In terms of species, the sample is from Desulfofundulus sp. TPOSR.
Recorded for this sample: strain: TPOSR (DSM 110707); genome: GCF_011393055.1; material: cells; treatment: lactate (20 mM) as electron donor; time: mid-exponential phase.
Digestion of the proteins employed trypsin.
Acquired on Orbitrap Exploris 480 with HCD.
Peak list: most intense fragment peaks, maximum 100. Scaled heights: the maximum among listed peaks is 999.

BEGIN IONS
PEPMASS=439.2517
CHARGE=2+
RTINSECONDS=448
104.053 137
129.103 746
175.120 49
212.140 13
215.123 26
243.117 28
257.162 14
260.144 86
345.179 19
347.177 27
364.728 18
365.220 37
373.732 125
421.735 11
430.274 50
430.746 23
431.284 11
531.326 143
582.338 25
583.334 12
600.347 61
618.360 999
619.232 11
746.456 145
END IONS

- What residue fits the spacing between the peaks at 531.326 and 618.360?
  The spacing of 87.034 matches serine (S), whose residue mass is 87.032.

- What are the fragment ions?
  175.120 y1+ +R | 531.326 y5+ | 618.360 y6+ +S | 746.456 y7+ +K | 373.732 y7++ | 260.144 b2+ +MK | 347.177 b3+ +S | 257.162 y2-NH3+ | 600.347 y6-H2O+ | 364.728 y7-H2O++ | 365.220 y7-NH3++ | 243.117 b2-NH3+ | 345.179 int. STGV | 104.053 imm(M)

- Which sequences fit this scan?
  MKSTGVVR
Confidence: 99%
Alternatives: none in contention

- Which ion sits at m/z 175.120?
  Assignment for m/z 175.120: y1+, i.e. the last residue (R), charge 1+.

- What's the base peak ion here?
  That peak, m/z 618.360, is y6+: the last 6 residues (STGVVR), charge 1+.

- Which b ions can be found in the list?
  b2 and b3.